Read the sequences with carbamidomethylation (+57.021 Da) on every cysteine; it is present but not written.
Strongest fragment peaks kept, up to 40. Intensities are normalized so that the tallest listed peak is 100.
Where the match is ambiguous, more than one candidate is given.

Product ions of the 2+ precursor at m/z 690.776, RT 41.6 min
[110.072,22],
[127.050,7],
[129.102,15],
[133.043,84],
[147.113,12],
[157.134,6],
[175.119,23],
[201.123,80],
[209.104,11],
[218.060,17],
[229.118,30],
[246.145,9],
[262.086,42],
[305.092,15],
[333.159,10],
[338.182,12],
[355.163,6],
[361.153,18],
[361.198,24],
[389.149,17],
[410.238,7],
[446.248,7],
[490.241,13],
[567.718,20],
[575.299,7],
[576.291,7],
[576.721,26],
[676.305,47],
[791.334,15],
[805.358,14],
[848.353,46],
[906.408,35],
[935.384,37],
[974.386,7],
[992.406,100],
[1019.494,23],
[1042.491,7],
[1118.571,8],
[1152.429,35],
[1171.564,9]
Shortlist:
* DLCGSGDGEEWR, probability 99%
Formula: C55H81N17O23S
Monoisotopic mass: 1379.5412 Da
Intensity explained: 70%
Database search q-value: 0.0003
Measured neutral mass: 1379.537 Da
Annotation: 992.406 (y9); 133.043 (immonium C(cam)); 201.123 (a2); 676.305 (y5); 848.353 (y7); 935.384 (y8); 1152.429 (y10); 229.118 (b2); 576.721 (y10(2+)); 361.198 (y2); 175.119 (y1); 567.718 (y10-18(2+)); 361.153 (a3); 218.060 (internal-CG); 389.149 (b3); 791.334 (y6); 305.092 (internal-CGS); 490.241 (y3)

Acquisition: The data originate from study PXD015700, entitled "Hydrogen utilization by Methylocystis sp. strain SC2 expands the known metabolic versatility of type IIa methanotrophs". The sample comes from Methylocystis hydrogenophila. Recorded for this sample: strain: SC2; material: cells. Digestion enzyme: trypsin. Spectrometer: Q Exactive.